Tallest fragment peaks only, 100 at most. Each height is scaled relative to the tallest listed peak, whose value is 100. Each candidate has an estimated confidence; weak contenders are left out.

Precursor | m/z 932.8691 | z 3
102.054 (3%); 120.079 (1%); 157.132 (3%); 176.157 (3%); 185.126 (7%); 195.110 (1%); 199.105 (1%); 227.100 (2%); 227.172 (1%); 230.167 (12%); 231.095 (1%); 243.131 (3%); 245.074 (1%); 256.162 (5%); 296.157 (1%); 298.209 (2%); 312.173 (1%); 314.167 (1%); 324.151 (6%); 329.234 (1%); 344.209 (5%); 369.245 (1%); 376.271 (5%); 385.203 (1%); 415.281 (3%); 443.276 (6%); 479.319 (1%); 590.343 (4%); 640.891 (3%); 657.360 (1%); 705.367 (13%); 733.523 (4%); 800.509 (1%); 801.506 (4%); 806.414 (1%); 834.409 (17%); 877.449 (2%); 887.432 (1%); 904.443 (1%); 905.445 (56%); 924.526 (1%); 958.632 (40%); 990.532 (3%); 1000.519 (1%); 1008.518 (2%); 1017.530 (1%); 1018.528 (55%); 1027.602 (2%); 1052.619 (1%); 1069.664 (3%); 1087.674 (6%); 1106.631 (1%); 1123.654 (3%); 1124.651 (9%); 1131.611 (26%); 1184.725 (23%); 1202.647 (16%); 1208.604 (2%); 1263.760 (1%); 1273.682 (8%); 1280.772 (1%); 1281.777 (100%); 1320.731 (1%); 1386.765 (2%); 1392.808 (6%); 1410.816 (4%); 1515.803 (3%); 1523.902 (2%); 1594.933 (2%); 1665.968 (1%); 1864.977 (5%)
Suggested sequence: [+229.1629]-NVFDEAILAALEPPEPQK[+229.1629]K[+229.1629] (0.99)
Bonds covered: 17 of 18; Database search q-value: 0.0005; From protein: Uncharacterized protein (NEMVEDRAFT_v1g189251, A7SFJ1); Protein positions: 167-185; Organism: Nematostella vectensis
What each peak is:
102.05,immonium E
120.08,immonium F
157.13,AI-CO internal
185.13,AI internal
195.11,PP internal
199.11,EP-CO internal
227.10,EP internal
227.17,IL internal
230.17,intact tag
243.13,LE internal
245.07,DE internal
256.16,LAA internal
296.16,EAI-H2O internal
298.21,AIL internal
314.17,EAI internal
324.15,EPP internal
344.21,b1
369.25,AILA internal
376.27,y1
385.20,AALE internal
415.28,a2
443.28,b2
590.34,b3
705.37,b4
733.52,y2
806.41,a5
834.41,b5
877.45,a6
887.43,b6-H2O
905.45,b6
958.63,y4
990.53,a7
1000.52,b7-H2O
1018.53,b7
1069.66,y5-H2O
1087.67,y5
1131.61,b8
1184.73,y6
1202.65,b9
1263.76,y7-H2O
1273.68,b10
1281.78,y7
1386.77,b11
1392.81,y8-H2O
1410.82,y8
1515.80,b12
1523.90,y9
1594.93,y10
1665.97,y11

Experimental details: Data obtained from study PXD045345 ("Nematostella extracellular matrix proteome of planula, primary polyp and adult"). This one is from Nematostella vectensis. Experimental condition: material: decellularized mesoglea (extracellular matrix). Protease: trypsin. Acquisition instrument: Q Exactive.